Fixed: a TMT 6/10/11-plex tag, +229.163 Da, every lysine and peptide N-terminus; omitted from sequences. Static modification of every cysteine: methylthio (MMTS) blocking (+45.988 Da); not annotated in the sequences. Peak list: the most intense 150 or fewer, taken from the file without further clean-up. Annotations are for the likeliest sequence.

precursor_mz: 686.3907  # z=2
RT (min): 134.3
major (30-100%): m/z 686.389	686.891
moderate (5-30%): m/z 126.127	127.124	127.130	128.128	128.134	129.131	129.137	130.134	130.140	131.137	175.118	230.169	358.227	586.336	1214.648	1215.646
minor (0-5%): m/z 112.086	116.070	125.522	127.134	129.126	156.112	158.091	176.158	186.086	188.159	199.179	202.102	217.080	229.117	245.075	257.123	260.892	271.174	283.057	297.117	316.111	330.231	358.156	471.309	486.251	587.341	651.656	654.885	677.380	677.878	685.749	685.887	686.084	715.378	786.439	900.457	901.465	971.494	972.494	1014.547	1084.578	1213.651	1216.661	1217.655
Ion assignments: immonium R-NH3 = 112.086, reporter ion = 126.127, reporter ion = 127.124, reporter ion = 127.130, reporter ion = 127.134, reporter ion = 128.128, reporter ion = 128.134, reporter ion = 129.126, reporter ion = 129.131, reporter ion = 129.137, reporter ion = 130.134, reporter ion = 130.140, reporter ion = 131.137, y1-NH3 = 158.091, y1 = 175.118, int. AN = 186.086, int. DE-CO = 217.080, int. LD = 229.117, cleaved tag = 230.169, int. DE = 245.075, int. ANA = 257.123, y2-NH3 = 271.174, int. DEA = 316.111, a1 = 330.231, int. LDE = 358.156, b1 = 358.227, b2 = 471.309, b3 = 586.336, b3 13C = 587.341, precursor-H2O²⁺ = 677.380, precursor-NH3²⁺ = 677.878, precursor²⁺ = 686.389, precursor²⁺ 13C = 686.891, b4 = 715.378, y7 = 786.439, b6 = 900.457, y8 = 901.465, b7 = 971.494, b7 13C = 972.494, y9 = 1014.547, b8 = 1084.578
Ranking: {"QLDEANALLR": 0.99}
Mods: only the fixed ones; Elemental formula: C56[13C]4H103N16[15N]O19; Precursor mass error: -3.8 ppm; Bonds covered: 8 of 9; Precursor neutral mass: 1370.767 Da; Residues whose order the peaks leave open: A5-N6

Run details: The study covers Mus musculus and Rattus norvegicus. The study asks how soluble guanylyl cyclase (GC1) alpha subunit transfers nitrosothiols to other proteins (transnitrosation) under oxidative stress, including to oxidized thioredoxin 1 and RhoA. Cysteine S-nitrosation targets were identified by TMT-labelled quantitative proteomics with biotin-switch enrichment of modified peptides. Digestion of the proteins employed trypsin. The experiment used Q Exactive HF as its mass spectrometer.